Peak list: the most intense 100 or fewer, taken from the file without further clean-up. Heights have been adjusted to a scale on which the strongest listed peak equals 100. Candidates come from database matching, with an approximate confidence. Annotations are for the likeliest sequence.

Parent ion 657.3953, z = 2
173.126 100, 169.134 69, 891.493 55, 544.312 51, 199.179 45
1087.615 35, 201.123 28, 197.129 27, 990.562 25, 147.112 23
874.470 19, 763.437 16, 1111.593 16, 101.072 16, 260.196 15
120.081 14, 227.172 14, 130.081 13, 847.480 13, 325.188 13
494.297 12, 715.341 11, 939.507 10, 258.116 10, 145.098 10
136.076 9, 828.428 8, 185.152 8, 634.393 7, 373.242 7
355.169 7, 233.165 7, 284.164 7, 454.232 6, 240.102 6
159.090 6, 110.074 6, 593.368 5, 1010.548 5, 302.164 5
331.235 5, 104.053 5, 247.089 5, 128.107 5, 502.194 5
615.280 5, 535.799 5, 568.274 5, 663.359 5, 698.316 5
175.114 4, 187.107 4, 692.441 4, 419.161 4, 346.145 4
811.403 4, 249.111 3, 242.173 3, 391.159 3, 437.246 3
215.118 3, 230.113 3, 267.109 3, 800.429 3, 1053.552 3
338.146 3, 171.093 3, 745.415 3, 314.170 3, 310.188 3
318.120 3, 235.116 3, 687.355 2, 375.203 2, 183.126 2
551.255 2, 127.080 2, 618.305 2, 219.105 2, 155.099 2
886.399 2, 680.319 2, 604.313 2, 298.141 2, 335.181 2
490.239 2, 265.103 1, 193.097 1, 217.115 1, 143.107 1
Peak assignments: 101.07 (Q immonium) | 120.08 (F immonium) | 147.11 (y1) | 199.18 (a2) | 227.17 (b2) | 260.20 (y2) | 325.19 (internal-PVQ) | 375.20 (internal-NFL) | 391.16 (internal-ENF) | 437.25 (y7-H2O++) | 454.23 (internal-PVQE) | 535.80 (y9-NH3++) | 544.31 (y9++) | 568.27 (internal-PVQEN) | 634.39 (y5) | 715.34 (internal-PVQENF) | 763.44 (y6) | 874.47 (y7-NH3) | 891.49 (y7) | 990.56 (y8) | 1087.62 (y9)
Candidates, best first:
#1 LLPVQENFLIK [50%]
#2 LLPVQENFLLK [50%]
Leucine and isoleucine cannot be told apart here.
Neutral mass: 1312.776 Da

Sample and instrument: The origin of the sample is Gallus gallus. The sample: strain: specific-pathogen-free White Leghorn; material: spleen; time: 4 days post-infection. Cleaved with trypsin. Spectra from Q Exactive.